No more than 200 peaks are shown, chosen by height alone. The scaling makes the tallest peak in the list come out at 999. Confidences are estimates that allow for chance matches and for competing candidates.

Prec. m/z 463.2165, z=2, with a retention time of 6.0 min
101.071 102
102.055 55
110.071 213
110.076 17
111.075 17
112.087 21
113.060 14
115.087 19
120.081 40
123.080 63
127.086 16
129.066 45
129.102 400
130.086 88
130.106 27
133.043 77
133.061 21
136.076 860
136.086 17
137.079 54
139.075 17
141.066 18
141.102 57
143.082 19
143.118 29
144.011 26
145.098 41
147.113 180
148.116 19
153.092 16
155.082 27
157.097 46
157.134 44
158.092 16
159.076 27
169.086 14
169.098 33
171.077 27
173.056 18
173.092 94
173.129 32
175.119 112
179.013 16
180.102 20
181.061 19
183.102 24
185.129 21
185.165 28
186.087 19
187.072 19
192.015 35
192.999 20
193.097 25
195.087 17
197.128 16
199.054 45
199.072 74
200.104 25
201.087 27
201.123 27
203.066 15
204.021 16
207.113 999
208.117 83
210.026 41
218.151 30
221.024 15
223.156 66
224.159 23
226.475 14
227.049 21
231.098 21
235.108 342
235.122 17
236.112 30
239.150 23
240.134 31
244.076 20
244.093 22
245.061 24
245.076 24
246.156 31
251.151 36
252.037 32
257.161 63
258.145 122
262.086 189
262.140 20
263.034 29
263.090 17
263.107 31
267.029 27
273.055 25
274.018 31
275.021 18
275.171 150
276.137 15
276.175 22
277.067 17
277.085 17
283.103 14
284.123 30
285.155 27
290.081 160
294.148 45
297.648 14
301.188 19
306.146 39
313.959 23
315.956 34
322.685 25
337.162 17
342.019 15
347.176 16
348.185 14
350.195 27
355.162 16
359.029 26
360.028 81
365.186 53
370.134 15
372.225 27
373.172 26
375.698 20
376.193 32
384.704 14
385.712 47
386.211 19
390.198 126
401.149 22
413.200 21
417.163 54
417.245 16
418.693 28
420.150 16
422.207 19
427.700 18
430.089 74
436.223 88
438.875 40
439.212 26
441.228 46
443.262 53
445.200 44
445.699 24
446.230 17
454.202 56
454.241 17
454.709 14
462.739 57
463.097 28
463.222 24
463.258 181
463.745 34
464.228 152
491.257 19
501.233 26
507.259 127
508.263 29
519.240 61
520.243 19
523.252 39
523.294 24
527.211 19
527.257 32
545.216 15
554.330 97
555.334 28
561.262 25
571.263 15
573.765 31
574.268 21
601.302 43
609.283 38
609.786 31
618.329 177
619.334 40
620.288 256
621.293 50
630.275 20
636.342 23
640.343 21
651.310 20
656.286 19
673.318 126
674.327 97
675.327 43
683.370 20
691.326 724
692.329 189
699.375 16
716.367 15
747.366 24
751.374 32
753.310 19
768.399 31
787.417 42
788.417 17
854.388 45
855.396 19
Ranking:
1) AYATEDQK (confidence 99%)
Molecular formula: C39H60N10O16
Explained intensity: 50%
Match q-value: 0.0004
Source protein: Acyl-CoA dehydrogenase (C0Q91_22195, A0A126Y7M0)
Residues the ladder does not order: none
Assigned peaks: Q immonium = 101.07, E immonium = 102.06, y1-18 = 129.10, y1-17 = 130.09, y1-18+i = 130.11, Y immonium = 136.08, Y immonium+i = 137.08, internal-AT-28 = 145.10, y1 = 147.11, y1+i = 148.12, internal-AT-18 = 155.08, internal-AT = 173.09, a2 = 207.11, a2+i = 208.12, internal-TE = 231.10, b2 = 235.11, b2+i = 236.11, internal-DQ = 244.09, internal-ED = 245.08, y2-18 = 257.16, y2-17 = 258.15, y2 = 275.17, y2+i = 276.18, b3 = 306.15, y6-18(2+) = 337.16, y3-17 = 373.17, y3 = 390.20, internal-ATED = 417.16, y7-18(2+) = 418.69, y7(2+) = 427.70, y4-18 = 501.23, y4 = 519.24, y4+i = 520.24, y5 = 620.29, y5+i = 621.29, y6-18 = 673.32, y6 = 691.33, y6+i = 692.33, y7 = 854.39, y7+i = 855.40

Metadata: The proteins had been digested by trypsin. Run on Orbitrap Exploris 480, fragmented with HCD.